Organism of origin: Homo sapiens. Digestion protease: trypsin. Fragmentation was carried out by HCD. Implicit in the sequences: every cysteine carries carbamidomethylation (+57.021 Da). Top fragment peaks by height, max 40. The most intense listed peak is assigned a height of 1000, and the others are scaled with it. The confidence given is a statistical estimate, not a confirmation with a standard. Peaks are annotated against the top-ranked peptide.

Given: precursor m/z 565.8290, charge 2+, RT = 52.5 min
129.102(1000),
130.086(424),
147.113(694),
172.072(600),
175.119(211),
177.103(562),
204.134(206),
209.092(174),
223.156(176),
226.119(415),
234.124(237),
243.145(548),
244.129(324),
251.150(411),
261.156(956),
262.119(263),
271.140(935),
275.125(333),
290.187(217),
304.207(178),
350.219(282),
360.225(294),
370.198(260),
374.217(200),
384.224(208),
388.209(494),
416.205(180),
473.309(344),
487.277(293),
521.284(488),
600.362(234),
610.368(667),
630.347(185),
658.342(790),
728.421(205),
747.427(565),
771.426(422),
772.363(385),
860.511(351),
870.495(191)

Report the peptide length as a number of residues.
10 residues long.

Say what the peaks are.
147.113 y1, 261.156 y2, 360.225 y3, 473.309 y4, 610.368 y5, 747.427 y6, 374.217 y6 2+, 860.511 y7, 172.072 b2, 271.140 b3, 384.224 b4, 521.284 b5, 658.342 b6, 771.426 b7, 870.495 b8, 129.102 y1-H2O, 130.086 y1-NH3, 244.129 y2-NH3, 243.145 a3, 630.347 a6, 223.156 int(LH-CO), 251.150 int(LH), 275.125 int(HH), 350.219 int(VLH), 388.209 int(LHH), 487.277 int(VLHH)

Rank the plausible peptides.
(+43.01)-GAVLHHLVNK
Estimated probability: 99%
Alternatives: n/a

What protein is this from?
Chromosome alignment-maintaining phosphoprotein 1 (CHAMP1, Q96JM3), residues 722 to 731.

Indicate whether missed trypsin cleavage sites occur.
Zero missed sites.

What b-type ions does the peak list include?
b2, b3, b4, b5, b6, b7 and b8.

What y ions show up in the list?
y1, y2, y3, y4, y5, y6 and y7.